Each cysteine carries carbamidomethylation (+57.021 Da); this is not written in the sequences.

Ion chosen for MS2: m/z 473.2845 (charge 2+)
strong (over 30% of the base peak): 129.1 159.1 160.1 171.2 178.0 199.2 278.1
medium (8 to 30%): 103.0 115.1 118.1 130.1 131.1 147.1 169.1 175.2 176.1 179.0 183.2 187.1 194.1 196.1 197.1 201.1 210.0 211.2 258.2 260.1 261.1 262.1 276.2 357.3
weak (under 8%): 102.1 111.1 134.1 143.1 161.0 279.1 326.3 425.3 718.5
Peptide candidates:
1) KVELTVEK | 75%
2) KVESELIK | 15%
Different peptides fit this precursor.
Peak annotations, taking the likeliest candidate: 129.1 y1-H2O | 147.1 y1 | 210.0 b2-H2O | 258.2 y2-H2O | 276.2 y2 | 357.3 b3 | 718.5 y6

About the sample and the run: The proteins were cleaved with trypsin. Fragmentation was carried out by HCD. MS2 resolution: low (0.5 m/z tolerance).